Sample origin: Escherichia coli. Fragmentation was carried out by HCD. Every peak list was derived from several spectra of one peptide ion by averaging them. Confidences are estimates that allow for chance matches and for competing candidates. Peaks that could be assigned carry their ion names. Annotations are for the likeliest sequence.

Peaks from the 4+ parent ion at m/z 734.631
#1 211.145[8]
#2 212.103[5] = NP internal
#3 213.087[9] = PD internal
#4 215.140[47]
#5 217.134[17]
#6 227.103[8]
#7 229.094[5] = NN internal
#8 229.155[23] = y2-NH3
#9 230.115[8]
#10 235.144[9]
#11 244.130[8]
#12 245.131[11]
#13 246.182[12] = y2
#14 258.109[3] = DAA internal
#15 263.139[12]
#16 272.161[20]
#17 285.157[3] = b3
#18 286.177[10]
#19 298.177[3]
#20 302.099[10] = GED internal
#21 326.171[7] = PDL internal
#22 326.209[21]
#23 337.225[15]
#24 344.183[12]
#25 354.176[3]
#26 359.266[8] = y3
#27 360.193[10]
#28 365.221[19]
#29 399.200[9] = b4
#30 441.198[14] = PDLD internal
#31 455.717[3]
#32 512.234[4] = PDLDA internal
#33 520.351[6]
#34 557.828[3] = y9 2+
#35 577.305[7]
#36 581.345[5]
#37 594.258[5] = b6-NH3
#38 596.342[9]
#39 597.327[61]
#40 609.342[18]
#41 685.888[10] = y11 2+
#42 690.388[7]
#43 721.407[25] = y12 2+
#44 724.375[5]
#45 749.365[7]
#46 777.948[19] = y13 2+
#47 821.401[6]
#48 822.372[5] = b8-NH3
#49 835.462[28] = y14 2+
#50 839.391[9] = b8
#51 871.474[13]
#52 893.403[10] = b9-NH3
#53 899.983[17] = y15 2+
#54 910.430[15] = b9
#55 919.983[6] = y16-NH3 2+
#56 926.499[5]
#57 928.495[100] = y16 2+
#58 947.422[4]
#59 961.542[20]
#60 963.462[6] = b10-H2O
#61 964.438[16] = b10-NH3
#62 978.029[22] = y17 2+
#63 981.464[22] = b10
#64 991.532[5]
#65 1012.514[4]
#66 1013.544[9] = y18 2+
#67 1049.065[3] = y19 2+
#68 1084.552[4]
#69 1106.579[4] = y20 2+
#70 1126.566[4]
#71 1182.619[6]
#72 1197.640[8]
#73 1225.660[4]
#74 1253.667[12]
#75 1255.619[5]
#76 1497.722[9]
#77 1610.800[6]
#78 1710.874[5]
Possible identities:
- GLNNPDLDAAVGEDLAQQLRDELELVK (confidence 0.99)
Modifications: none | Theoretical neutral mass: 2934.4934 Da | Share of listed intensity explained: 48% | Bonds covered: 15 of 26